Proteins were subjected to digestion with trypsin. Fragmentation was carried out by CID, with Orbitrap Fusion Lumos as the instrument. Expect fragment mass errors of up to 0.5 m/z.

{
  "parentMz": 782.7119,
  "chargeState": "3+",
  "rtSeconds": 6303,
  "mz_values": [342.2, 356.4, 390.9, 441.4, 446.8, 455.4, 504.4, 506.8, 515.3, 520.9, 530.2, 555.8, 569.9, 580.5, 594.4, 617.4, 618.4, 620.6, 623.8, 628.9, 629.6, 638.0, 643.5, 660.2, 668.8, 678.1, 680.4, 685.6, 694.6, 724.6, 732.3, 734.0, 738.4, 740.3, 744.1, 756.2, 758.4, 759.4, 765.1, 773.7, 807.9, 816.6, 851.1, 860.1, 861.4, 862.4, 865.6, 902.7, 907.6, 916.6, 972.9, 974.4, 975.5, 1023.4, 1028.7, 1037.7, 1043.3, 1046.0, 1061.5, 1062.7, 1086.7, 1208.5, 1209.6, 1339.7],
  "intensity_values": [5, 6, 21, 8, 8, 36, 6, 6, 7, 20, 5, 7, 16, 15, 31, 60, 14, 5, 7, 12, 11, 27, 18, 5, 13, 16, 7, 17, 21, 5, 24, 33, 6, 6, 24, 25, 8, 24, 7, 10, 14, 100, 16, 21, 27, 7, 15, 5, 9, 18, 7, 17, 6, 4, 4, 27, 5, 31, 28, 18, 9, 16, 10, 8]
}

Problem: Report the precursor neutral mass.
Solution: By the relation M = (m/z − 1.00728) × 3, M is 2345.114 Da.

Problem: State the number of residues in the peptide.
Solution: 17 amino acid residues.

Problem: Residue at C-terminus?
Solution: R, that is, arginine.

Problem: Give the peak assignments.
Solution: 530.2: y4, 617.4: y5, 732.3: y6, 861.4: y7, 974.4: y8, 1061.5: y9, 1208.5: y10, 1339.7: y11, 515.3: b2, 569.9: b7^2, 643.5: b8^2, 807.9: b11^2, 865.6: b12^2, 1086.7: b16^2, 390.9: b5-98^2, 455.4: b6-98^2, 520.9: b7-98^2, 594.4: b8-98^2, 638.0: b9-98^2, 694.6: b10-98^2, 816.6: b12-98^2, 860.1: b13-98^2, 972.9: b15-98^2, 1037.7: b16-98^2, 916.6: y15^2 or b14-98^2, 618.4: y5 13C, 862.4: y7 13C, 975.5: y8 13C, 1209.6: y10 13C

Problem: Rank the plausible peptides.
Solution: (tmt)-ERPVS(ph)EMFSLEDSIIER (firm, 99%)